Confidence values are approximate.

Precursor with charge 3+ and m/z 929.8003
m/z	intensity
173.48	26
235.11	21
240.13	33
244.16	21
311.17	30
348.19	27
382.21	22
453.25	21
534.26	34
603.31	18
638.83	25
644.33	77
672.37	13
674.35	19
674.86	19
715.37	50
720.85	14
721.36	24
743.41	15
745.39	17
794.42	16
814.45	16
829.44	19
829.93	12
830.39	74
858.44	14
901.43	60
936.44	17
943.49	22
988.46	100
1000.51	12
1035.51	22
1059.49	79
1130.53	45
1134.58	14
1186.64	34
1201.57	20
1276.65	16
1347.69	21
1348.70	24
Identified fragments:
b2 235.11
int AAP 240.13
int AAAP 311.17
b3 348.19
int PAAAA 382.21
int PAAAAA 453.25
b5 534.26
y6 644.33
y7 715.37
y16(2+) 720.85
y16(2+)+i 721.36
y8 830.39
y9 901.43
b9 936.44
y10 988.46
b10 1035.51
y11 1059.49
y12 1130.53
b11 1134.58
y13 1201.57
b13 1276.65
b14 1347.69
b14+i 1348.70
Possible sequences:
  AYLADPSAFVVAAAPAAAAASADAPAAEEK [0.99]
Modified residues: none
Chemical formula: C124H191N31O42
Explained intensity: 73%
Backbone bonds with an ion: 16 of 29
Protein: 60S acidic ribosomal protein P0 (rpp0, B6K7X3)
Position in protein: 265-294
Organism: Schizosaccharomyces japonicus
Observed mass: 2786.379 Da
Order taken from the database: A1-Y2, A4-D5, P6-F9, P15-A17, P25-K30

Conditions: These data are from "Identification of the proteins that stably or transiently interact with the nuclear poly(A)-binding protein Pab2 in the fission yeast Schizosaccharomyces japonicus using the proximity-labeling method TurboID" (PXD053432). The sample is from Schizosaccharomyces japonicus. The study asks which proteins stably or transiently associate with the nuclear poly(A)-binding protein Pab2 in fission yeast Schizosaccharomyces japonicus, as part of work on Pab2's role in centromeric heterochromatin. Biotinylated proteins from a strain expressing Pab2-TurboID were compared with those from the untagged parental strain. The sample: material: vegetative cells; genotype: Pab2-TurboID fusion; treatment: bait: Pab2-TurboID proximity labeling; extract: streptavidin enrichment of biotinylated proteins. Digestion of the proteins employed trypsin. Fragment spectra were generated by HCD and measured on Orbitrap Fusion.